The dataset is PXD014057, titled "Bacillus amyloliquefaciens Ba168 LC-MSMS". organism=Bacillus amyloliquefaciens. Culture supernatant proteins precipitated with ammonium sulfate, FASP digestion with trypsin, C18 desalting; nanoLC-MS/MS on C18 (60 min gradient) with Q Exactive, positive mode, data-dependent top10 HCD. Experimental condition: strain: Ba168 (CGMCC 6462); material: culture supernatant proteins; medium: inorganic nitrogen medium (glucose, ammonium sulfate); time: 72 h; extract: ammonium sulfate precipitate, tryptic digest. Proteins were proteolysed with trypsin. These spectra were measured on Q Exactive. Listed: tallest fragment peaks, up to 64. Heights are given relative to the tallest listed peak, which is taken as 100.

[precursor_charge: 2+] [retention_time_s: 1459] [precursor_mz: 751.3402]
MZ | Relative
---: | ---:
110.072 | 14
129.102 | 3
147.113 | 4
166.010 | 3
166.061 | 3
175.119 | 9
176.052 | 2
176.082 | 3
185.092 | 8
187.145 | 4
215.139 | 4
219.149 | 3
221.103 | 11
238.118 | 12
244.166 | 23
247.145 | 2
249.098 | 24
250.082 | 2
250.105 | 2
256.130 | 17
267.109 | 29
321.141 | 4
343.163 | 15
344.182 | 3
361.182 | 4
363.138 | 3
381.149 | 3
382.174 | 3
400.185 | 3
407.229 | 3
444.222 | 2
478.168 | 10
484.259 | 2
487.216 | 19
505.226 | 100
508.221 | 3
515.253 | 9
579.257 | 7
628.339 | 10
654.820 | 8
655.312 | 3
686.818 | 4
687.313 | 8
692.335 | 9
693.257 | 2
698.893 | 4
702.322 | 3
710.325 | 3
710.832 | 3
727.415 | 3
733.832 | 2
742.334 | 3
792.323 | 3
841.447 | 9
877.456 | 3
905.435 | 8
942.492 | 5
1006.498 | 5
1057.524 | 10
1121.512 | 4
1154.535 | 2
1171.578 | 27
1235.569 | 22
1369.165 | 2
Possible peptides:
1. EHNDTNVLAM[Oxidation]GER (prob. 0.99)
Chemical formula: C59H96N20O24S | Share of listed intensity explained: 43% | Measured neutral mass: 1500.666 Da | Order not shown by the fragments: N6-V7, G11-E12
Interpreted peaks: H immonium (110.072); y1 (175.119); b2-18 (249.098); b2 (267.109); y3 (361.182); b3-18 (363.138); b3 (381.149); y8-18^2+ (444.222); b4-18 (478.168); y4 (508.221); y5 (579.257); y6-64 (628.339); y12-64^2+ (654.820); y12^2+ (686.818); y6 (692.335); b6-18 (693.257); y7-64 (727.415); p-18^2+ (742.334); b7-18 (792.323); y8-64 (841.447); y8 (905.435); y9 (1006.498); y10-64 (1057.524); y10 (1121.512); y11-64 (1171.578); y11 (1235.569)